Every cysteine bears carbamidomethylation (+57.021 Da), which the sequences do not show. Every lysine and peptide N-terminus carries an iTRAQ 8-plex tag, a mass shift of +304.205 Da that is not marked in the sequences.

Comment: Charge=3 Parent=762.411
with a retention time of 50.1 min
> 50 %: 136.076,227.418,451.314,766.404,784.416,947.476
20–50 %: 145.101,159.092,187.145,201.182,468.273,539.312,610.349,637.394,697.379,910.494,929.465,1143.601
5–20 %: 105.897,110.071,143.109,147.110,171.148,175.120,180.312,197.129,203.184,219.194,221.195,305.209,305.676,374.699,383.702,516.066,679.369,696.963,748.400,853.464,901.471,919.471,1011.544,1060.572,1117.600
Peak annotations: immonium Y 136.076, immonium W 159.092, y1 451.314, b1 468.273, b2 539.312, b3 610.349, y2 637.394, b4-H2O 679.369, b4 697.379, b5-H2O 766.404, b5 784.416, y4 853.464, y5 910.494, b6-H2O 929.465, b6 947.476, y6 1011.544, b7 1060.572, b8-H2O 1143.601
Proposed peptide: YAASSYLTLTGSEWK (99%)
Modified residues: only the fixed ones
Explained intensity: 61%
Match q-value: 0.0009
Precursor neutral mass: 2284.211 Da
Stretches of unproven order: T8-L9, S12-E13

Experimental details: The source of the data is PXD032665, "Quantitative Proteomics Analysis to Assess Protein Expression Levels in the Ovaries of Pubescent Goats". Sample from Capra hircus. Recorded for this sample: strain: Anhui white goat; material: ovary; itraq mix: prepubertal and pubertal ovaries. The digestion used trypsin. Acquisition was done on Q Exactive HF.